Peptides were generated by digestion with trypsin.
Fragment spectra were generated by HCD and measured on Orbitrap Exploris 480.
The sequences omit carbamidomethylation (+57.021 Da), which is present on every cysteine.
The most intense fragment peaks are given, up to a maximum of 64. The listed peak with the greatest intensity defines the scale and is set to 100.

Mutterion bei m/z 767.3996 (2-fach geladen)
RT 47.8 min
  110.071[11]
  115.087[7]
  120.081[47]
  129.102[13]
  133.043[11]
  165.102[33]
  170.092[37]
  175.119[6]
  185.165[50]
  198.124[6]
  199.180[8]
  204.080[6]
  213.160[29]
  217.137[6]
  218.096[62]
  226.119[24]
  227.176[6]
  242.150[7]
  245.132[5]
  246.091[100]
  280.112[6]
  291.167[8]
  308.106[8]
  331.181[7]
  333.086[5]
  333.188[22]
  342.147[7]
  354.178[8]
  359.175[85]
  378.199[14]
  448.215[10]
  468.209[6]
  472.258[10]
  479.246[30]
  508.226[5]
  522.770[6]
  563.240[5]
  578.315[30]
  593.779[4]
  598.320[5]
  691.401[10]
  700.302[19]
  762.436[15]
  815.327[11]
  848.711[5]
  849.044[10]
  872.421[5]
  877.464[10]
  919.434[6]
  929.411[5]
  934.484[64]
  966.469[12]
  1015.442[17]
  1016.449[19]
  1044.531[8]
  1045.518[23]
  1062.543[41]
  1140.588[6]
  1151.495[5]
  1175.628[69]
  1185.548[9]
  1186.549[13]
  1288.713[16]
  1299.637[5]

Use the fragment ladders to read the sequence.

The neutral mass of the precursor (m/z 767.3996, 2+) is 1532.785 Da.

Series: y; read from: C-terminus; start: water plus a proton (19.018):
y? 291.167: +272.149 = an unassigned stretch
y? 378.199: +87.032 = S
y? 479.246: +101.047 = T
y? 578.315: +99.069 = V
y? 691.401: +113.086 = L/I
y? 762.436: +71.035 = A
y? 877.464: +115.028 = D
y? 934.484: +57.020 = G
y? 1062.543: +128.059 = Q
y? 1175.628: +113.085 = L/I
y? 1288.713: +113.085 = L/I
The last y ion falls 245.08 short of MH+, which corresponds to a gap that could be M + N

The b series is read from the N-terminus and starts from a proton (1.007):
b2 246.091: +245.084 = a gap that could be M + N
b3 359.175: +113.084 = L/I
b4 472.258: +113.083 = L/I

Partial sequence: [245.084 Da]LLQGDALVTS[272.149 Da]. Read L as L or I.

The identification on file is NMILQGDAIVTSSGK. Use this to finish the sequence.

245.084 Da is NM, whose residues add up to 245.083.
272.149 Da is SGK, whose residues add up to 272.148.
Calculated mass 1532.787 Da; observed 1532.785 Da.

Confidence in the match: near certain
Interpreted peaks: 291.167 -> y3; 378.199 -> y4; 479.246 -> y5; 578.315 -> y6; 691.401 -> y7; 762.436 -> y8; 877.464 -> y9; 934.484 -> y10; 1062.543 -> y11; 1175.628 -> y12; 1288.713 -> y13; 246.091 -> b2; 359.175 -> b3; 472.258 -> b4; 129.102 -> y1-H2O; 1044.531 -> y11-H2O; 1045.518 -> y11-NH3; 522.770 -> y11-H2O++; 342.147 -> b3-NH3; 218.096 -> a2; 331.181 -> a3; 185.165 -> int(IV-CO); 199.180 -> int(IL-CO); 213.160 -> int(IV); 217.137 -> int(MI-CO); 227.176 -> int(IL); 242.150 -> int(LQ); 245.132 -> int(MI)